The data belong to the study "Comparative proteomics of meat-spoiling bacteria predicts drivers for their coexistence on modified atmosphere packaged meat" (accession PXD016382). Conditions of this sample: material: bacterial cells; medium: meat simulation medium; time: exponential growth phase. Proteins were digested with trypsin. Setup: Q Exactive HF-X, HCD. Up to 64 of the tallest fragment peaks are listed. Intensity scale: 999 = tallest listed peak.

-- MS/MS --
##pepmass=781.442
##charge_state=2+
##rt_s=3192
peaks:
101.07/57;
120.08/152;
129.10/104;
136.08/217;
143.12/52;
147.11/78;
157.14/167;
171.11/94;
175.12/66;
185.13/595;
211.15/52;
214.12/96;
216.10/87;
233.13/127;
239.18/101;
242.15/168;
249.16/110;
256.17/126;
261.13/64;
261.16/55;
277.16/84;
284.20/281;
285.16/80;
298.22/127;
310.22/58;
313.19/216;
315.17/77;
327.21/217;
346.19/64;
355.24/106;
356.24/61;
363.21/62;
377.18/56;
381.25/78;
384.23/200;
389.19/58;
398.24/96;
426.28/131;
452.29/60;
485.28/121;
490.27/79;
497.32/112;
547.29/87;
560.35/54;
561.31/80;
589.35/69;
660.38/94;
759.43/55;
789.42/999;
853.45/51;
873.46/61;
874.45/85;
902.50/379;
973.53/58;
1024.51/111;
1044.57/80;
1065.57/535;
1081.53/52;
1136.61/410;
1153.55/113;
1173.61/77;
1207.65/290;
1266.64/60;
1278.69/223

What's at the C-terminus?
Arginine, i.e. R.

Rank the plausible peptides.
IAVAAAYLPLSESTR (prob. 0.99)

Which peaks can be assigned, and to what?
{"y1": 175.12, "y3": 363.21, "y7": 789.42, "y8": 902.50, "y9": 1065.57, "y10": 1136.61, "y11": 1207.65, "y12": 1278.69, "b2": 185.13, "b3": 284.20, "b4": 355.24, "b5": 426.28, "b6": 497.32, "b7": 660.38, "a2": 157.14, "int(AV-CO)": 143.12, "int(AV)": 171.11, "int(LP)": 211.15, "int(AAA)": 214.12, "int(AVA)": 242.15, "int(YL-CO)": 249.16, "int(YL)": 277.16, "int(AVAA)": 313.19, "int(AAAY)": 377.18, "imm(Y)": 136.08}
Apparently also in the isolation window: LALLEADVNYDTVK/2 at m/z 782.43, with y1 147.11, b3 298.22, y9 1024.51, y10 1153.55, y11 1266.64